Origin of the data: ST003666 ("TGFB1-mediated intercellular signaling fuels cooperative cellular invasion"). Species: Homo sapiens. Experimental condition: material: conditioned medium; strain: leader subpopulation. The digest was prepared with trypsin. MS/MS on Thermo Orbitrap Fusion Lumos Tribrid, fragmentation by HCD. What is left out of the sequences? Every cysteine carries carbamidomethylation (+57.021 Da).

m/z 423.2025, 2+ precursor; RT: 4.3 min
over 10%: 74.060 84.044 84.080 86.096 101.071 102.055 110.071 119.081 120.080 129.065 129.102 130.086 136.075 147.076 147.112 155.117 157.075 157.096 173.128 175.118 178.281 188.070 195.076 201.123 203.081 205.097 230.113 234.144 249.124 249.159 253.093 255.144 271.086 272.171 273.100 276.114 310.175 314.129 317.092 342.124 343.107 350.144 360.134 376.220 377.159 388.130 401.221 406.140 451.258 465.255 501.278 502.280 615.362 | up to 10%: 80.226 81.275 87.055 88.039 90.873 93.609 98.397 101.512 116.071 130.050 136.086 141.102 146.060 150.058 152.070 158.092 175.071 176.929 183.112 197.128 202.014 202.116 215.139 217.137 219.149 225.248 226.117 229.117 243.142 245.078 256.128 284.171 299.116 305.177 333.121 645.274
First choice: SLEDEPR
Confidence: 0.90
Molecular formula: C34H56N10O15
Calculated mass: 844.3927 Da
Precursor error: -2.6 ppm
Explained intensity: 21%
Cleavages seen: 3 of 6
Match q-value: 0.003
Source protein: Adhesion G-protein coupled receptor G6 (ADGRG6, Q86SQ4)
Organism: Homo sapiens
Order not shown by the fragments: S1-L2, E3-E5
Interpreted peaks:
immonium E-H2O	84.044
immonium L/I	86.096
immonium D	88.039
immonium E	102.055
y1-NH3	158.092
a2	173.128
y1	175.118
b2-H2O	183.112
b2	201.123
y2-NH3	255.144
y2	272.171